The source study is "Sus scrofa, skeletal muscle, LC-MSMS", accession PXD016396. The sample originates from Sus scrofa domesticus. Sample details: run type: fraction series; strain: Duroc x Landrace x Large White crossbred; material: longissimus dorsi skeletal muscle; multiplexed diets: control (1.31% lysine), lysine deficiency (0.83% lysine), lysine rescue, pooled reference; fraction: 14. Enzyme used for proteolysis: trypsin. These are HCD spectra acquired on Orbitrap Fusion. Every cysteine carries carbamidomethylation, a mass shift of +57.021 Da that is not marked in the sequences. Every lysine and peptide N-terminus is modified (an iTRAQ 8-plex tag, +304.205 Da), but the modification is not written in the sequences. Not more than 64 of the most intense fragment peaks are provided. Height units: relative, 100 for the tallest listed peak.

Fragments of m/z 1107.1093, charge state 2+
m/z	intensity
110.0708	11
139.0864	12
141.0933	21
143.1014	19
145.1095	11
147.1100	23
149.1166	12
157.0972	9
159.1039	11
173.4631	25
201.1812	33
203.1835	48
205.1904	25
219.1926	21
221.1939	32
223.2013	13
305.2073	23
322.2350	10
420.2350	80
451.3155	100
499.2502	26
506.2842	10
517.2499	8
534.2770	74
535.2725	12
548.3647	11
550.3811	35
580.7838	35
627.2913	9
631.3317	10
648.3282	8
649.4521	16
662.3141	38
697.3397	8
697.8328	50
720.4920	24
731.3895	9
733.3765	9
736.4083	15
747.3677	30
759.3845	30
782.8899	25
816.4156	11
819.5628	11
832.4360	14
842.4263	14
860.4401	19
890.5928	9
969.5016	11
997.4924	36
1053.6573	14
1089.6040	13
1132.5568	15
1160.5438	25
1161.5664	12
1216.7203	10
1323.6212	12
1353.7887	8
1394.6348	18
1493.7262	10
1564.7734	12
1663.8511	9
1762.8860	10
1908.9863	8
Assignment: DNPQTHYYAVAVVK [near certain]
Mods: only the fixed ones
Calculated mass: 2212.2102 Da
Error: -2.8 ppm
Intensity explained: 61%
Cleavages seen: 13 of 13
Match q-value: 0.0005
Observed mass: 2212.204 Da
Peaks accounted for: [(110.0708, "Imm-H"), (420.2350, "b1"), (451.3155, "y1"), (506.2842, "a2"), (517.2499, "b2-NH3"), (534.2770, "b2"), (550.3811, "y2"), (580.7838, "b7^2"), (631.3317, "b3"), (649.4521, "y3"), (662.3141, "b8^2"), (697.8328, "b9^2"), (720.4920, "y4"), (747.3677, "b10^2"), (759.3845, "b4"), (782.8899, "b11^2"), (819.5628, "y5"), (832.4360, "b12^2"), (842.4263, "b5-H2O"), (860.4401, "b5"), (890.5928, "y6"), (969.5016, "a6"), (997.4924, "b6"), (1053.6573, "y7"), (1132.5568, "a7"), (1160.5438, "b7"), (1216.7203, "y8"), (1323.6212, "b8"), (1353.7887, "y9"), (1493.7262, "b10"), (1564.7734, "b11"), (1663.8511, "b12"), (1762.8860, "b13")]